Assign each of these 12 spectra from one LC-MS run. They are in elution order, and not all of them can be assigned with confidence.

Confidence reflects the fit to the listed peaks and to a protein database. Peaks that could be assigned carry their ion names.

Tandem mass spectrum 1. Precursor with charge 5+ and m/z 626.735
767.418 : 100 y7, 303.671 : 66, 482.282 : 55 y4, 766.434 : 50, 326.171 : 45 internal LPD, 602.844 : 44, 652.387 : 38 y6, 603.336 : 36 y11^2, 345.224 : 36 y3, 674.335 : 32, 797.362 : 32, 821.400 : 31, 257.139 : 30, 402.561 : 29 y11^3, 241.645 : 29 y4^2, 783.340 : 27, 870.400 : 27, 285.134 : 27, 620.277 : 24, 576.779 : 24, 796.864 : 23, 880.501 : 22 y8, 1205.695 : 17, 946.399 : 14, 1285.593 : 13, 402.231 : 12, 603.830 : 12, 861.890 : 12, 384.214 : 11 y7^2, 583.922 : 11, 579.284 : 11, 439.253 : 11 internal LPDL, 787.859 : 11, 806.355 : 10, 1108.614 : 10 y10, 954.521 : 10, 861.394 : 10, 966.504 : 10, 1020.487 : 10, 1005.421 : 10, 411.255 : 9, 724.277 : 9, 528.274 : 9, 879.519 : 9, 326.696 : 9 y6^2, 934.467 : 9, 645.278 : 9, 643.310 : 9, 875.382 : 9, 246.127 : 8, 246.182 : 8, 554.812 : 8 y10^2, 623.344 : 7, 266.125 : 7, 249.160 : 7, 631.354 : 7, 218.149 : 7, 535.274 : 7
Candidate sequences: {"TNGDGYKGLIHQPNTSKLPDLIN[Deamidated]GIHAVR": 0.75, "TN[Deamidated]GDGYKGLIHQPNTSKLPDLINGIHAVR": 0.15, "anything else": 0.10}
These differ only in where the modification sits.

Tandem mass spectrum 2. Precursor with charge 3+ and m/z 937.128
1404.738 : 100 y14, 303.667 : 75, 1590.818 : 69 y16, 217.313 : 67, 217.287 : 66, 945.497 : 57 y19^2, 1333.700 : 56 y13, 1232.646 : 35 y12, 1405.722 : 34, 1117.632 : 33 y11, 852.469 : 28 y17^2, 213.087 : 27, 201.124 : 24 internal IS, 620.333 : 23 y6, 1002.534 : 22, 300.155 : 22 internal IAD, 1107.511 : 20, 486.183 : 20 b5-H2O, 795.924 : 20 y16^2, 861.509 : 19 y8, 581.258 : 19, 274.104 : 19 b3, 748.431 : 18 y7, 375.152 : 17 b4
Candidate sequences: {"SGETEDSTIADISVATN[Deamidated]AGQIKTGSLSR": 0.85, "anything else": 0.15}
Modifications: deamidation on N17; Matched intensity: 63%; Cleavages seen: 12 of 27; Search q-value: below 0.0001

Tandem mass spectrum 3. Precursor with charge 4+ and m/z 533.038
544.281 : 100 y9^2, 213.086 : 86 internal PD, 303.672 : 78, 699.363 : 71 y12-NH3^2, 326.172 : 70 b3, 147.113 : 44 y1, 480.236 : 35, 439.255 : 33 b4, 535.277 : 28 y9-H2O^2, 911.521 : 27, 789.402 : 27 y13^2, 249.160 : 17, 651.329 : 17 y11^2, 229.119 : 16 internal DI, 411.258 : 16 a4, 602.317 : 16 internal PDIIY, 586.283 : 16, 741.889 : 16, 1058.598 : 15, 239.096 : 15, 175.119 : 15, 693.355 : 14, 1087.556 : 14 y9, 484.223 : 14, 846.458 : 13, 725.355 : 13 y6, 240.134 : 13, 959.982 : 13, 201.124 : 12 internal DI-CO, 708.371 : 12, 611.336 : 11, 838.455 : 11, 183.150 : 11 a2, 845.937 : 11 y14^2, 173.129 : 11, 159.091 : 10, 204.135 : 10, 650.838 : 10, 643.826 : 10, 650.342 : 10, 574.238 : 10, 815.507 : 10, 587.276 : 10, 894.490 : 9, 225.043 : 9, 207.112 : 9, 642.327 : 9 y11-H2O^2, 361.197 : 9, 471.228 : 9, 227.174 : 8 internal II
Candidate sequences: {"IPDIIYIVDPHKEQIAVK and a calcium ion in place of two protons (+37.947 Da), position not fixed by the fragments": 0.40, "anything else": 0.60}

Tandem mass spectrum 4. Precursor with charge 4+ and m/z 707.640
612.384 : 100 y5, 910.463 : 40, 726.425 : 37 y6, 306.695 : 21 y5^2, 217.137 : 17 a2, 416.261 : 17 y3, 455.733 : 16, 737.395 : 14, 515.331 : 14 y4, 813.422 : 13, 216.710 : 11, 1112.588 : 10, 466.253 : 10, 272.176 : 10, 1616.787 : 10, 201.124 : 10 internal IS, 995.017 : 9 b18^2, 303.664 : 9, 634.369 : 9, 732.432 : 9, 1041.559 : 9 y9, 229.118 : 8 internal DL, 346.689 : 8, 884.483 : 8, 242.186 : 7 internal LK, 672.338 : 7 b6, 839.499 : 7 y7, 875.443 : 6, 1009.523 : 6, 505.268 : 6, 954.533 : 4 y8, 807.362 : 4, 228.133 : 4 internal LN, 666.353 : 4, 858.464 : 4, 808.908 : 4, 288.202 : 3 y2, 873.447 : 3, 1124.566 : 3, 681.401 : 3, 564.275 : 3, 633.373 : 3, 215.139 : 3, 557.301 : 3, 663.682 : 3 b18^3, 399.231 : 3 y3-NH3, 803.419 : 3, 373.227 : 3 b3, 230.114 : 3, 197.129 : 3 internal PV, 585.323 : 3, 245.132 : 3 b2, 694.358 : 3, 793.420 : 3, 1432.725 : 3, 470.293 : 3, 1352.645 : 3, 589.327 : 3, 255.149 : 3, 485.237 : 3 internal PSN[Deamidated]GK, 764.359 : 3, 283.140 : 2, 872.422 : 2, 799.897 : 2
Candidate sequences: {"MLKPSN[Deamidated]GKIFIKGEEISDLNPVQLR": 0.90}
Modifications: deamidation on N6; Matched intensity: 52%; Cleavages seen: 11 of 24

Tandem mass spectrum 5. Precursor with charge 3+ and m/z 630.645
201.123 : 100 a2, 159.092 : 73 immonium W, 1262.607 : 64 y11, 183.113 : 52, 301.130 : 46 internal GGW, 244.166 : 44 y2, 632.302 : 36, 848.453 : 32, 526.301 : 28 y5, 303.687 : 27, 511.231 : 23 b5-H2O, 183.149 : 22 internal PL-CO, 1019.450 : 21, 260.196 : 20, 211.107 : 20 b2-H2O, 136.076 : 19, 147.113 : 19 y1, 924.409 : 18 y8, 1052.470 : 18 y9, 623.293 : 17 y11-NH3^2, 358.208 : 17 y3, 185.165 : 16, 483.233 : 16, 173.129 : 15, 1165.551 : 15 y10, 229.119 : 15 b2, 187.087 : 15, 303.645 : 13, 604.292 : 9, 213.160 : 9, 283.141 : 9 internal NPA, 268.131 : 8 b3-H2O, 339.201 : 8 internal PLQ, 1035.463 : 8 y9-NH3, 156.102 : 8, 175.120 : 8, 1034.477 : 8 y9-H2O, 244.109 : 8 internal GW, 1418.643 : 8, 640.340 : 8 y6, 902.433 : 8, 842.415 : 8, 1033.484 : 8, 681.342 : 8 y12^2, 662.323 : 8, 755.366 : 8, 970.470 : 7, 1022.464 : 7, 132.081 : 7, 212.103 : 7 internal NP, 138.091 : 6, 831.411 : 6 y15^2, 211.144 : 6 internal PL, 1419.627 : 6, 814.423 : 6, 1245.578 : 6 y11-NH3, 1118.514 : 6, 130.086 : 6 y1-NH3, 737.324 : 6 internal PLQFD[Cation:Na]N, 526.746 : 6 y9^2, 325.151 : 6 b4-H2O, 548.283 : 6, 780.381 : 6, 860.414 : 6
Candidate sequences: {"EVGGWVPLQFDNPANPK + a sodium ion in place of a proton (+21.982 Da) (site open)": 0.90}

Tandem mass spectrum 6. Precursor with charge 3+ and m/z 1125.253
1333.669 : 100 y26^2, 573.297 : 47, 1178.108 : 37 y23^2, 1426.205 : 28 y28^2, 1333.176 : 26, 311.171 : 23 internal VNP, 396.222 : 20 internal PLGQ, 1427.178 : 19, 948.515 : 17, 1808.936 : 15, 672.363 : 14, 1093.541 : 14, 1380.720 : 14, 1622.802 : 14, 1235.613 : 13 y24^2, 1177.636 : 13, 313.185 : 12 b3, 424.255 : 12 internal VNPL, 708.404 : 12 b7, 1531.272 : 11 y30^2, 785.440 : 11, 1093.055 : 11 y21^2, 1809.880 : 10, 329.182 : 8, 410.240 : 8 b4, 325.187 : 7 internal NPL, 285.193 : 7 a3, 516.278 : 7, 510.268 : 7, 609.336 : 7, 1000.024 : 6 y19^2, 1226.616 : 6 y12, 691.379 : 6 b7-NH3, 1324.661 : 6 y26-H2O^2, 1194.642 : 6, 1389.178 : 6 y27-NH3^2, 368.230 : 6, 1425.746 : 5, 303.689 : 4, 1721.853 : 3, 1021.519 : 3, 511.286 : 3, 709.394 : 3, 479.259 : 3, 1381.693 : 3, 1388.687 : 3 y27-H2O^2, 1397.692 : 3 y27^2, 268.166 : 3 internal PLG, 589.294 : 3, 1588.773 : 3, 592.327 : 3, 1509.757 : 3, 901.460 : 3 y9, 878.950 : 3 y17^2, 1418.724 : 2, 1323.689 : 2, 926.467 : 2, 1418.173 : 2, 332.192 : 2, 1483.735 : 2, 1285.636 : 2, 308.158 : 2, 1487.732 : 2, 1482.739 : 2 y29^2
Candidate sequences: {"VVNPLGQPVDGLGEIETTATRPVEAAAPGVMQ[Deamidated]R": 0.80, "anything else": 0.20}

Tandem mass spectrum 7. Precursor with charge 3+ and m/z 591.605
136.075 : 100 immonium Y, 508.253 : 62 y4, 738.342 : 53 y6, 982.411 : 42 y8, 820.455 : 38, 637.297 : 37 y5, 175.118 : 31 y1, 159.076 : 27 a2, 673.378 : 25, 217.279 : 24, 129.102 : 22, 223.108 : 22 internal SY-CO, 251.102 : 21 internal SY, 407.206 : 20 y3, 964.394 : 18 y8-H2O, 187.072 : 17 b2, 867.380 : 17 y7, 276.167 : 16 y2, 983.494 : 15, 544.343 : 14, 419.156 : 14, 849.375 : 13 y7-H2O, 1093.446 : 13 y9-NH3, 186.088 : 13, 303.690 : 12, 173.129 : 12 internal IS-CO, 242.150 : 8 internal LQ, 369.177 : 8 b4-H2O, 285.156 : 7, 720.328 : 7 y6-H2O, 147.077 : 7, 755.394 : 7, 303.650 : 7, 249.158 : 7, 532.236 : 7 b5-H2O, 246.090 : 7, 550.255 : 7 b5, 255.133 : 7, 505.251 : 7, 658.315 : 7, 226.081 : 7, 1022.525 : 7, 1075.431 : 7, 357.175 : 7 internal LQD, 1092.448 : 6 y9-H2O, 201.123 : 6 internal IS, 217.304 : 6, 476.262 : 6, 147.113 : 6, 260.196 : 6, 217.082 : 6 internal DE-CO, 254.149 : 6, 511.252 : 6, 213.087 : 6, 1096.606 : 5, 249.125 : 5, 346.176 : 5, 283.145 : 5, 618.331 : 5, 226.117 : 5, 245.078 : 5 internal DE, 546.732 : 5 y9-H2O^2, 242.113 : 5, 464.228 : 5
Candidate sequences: {"N[Deamidated]AISYLQDETETMTR": 0.95}
Modifications: deamidation on N1; Matched intensity: 63%; Cleavages seen: 10 of 14; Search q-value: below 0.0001

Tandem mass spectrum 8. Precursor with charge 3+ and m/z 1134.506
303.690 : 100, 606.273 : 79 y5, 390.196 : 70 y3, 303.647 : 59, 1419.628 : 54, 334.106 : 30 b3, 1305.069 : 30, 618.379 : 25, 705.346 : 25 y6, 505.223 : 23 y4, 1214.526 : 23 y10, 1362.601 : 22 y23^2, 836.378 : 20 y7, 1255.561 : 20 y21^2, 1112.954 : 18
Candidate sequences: {"GM[Oxidation]ETELDVVEGMQFDRGYLSQYMVTDNEK as its M+1 isotope": 0.90}
Modifications: oxidation on M2; Matched intensity: 52%; Cleavages seen: 9 of 28; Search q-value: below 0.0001

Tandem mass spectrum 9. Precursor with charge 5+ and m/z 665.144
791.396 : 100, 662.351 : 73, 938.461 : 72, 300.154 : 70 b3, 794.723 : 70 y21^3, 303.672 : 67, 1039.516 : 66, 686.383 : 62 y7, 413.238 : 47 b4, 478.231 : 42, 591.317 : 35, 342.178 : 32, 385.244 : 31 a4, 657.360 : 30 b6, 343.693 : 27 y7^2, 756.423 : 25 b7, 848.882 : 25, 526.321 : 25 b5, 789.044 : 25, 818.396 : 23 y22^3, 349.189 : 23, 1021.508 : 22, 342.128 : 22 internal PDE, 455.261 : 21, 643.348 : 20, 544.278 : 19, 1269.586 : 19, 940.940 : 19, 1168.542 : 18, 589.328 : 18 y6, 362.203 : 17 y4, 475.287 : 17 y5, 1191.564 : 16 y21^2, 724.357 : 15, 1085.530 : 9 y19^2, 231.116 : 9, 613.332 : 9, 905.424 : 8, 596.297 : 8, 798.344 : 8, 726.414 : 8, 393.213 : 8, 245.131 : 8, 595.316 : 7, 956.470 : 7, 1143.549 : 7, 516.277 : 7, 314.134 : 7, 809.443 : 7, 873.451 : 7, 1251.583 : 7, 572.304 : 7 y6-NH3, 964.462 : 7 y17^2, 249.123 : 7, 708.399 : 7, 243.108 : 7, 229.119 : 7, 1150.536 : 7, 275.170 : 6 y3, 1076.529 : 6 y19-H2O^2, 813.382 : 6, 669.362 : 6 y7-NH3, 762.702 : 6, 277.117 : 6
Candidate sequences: {"LADIIMVLAPDEIQKDIYKDEIAPNLSAGK with a calcium ion in place of two protons (+37.947 Da) (unlocalised)": 0.40, "anything else": 0.60}

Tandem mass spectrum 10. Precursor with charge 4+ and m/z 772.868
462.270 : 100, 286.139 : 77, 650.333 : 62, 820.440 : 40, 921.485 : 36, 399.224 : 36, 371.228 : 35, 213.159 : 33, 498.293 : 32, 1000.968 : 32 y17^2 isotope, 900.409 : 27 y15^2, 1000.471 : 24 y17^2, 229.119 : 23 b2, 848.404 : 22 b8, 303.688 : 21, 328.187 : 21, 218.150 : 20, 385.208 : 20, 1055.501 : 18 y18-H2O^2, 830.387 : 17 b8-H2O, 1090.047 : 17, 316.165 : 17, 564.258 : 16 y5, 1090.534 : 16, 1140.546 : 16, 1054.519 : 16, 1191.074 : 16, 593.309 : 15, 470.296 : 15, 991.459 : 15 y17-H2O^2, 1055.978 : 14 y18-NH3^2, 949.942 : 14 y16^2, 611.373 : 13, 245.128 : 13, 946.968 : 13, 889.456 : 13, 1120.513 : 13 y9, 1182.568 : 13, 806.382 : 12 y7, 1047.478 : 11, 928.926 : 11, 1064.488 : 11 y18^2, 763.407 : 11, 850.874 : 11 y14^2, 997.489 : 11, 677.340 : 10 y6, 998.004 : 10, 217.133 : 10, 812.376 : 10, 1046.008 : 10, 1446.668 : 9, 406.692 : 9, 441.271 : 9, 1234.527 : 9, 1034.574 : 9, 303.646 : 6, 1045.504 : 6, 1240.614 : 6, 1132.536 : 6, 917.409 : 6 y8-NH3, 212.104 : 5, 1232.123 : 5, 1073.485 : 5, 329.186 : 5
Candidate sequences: {"DLKDTSTSIQTVVSNLDIWQELSSNEK and a calcium ion in place of two protons (+37.947 Da), position not fixed by the fragments": 0.40, "anything else": 0.60}

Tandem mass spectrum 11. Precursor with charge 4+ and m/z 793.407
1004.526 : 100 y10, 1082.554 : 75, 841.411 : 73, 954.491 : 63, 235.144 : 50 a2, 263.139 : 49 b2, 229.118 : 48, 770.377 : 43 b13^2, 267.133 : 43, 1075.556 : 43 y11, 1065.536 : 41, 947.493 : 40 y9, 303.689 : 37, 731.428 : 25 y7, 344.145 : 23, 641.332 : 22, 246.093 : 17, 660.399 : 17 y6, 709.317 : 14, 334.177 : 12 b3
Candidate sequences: {"VYATYTQEQVDKIVAAMALAGSEASLQ[Deamidated]LAK": 0.80, "anything else": 0.20}

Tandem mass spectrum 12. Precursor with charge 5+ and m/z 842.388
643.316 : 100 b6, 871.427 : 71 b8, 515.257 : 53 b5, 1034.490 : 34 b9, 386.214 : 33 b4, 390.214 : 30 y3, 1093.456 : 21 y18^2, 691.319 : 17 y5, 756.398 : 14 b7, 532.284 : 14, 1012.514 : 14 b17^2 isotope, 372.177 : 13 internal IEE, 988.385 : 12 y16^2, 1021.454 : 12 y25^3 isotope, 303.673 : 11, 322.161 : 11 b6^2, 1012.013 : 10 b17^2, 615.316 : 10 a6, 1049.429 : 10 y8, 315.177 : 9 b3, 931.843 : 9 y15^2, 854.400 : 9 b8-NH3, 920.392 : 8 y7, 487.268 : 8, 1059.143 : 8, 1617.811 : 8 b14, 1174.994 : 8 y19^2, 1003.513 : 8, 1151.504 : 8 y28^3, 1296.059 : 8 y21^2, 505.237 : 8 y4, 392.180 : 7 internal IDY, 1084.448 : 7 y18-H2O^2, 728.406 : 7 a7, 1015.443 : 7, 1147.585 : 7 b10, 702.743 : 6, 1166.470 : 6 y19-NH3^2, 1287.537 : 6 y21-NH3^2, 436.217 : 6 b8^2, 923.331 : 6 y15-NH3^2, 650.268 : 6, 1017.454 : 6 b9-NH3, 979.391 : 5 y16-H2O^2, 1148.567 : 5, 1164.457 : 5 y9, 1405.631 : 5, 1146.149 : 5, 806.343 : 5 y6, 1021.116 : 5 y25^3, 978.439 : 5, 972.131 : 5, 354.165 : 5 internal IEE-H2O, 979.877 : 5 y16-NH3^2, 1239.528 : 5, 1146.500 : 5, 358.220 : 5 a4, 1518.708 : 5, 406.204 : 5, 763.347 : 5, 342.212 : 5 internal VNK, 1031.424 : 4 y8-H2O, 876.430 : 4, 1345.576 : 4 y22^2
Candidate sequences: {"RSAAEQIDYIEELVNKYPIITIEDAMDENDWDGWK with a calcium ion in place of two protons (+37.947 Da); the site is not settled": 0.90}

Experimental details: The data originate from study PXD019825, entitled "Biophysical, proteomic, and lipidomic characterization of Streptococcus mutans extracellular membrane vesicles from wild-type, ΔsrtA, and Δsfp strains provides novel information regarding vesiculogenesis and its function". The sample was sourced from Streptococcus mutans serotype C. Experimental condition: material: cytoplasmic membrane; medium: Terleckyj defined medium; genotype: wild type. The digesting enzyme was trypsin. Data acquired on Q Exactive HF.